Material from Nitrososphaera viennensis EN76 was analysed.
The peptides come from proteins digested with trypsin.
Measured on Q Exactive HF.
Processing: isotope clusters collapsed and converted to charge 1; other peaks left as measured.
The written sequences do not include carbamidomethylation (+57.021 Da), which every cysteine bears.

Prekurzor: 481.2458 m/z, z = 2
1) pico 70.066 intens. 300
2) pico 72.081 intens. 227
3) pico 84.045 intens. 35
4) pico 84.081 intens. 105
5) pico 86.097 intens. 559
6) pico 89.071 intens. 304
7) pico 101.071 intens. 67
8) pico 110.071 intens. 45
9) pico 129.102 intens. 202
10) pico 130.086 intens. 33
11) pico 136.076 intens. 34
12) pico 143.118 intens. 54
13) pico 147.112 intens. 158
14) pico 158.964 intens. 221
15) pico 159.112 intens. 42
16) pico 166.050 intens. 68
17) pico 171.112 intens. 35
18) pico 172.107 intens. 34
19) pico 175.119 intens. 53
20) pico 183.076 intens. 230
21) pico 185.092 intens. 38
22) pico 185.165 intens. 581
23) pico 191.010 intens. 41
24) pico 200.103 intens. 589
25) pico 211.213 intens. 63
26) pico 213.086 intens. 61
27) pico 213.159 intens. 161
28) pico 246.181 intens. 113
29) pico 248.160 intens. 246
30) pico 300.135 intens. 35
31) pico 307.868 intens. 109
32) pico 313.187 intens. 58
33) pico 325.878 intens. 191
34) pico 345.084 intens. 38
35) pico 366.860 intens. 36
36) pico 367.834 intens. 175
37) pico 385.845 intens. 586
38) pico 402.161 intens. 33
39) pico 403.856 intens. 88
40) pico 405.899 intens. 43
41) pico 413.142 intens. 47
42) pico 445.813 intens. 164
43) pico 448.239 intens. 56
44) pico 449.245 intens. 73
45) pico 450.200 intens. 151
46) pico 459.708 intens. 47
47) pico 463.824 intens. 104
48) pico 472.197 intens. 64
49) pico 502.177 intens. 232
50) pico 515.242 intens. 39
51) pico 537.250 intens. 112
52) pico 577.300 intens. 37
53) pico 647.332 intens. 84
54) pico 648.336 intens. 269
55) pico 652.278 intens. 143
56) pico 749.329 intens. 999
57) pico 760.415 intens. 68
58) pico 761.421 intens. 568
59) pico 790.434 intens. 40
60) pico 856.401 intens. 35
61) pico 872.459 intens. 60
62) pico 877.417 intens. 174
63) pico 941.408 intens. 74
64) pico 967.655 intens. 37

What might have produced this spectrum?
VIPDSSDTK, probability 0.99

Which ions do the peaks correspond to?
ion	m/z
y1	147.112
y2	248.160
y5	537.250
y6	652.278
y7	749.329
b2	213.159
y1-H2O	129.102
y1-NH3	130.086
a2	185.165
int(PDSSD)	502.177
Imm-P	70.066
Imm-V	72.081
Imm-K-NH3	84.081
Imm-L/I	86.097

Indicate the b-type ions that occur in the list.
b2.

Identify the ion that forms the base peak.
m/z 749.329 = y7; the last 7 residues (PDSSDTK), charge 1+.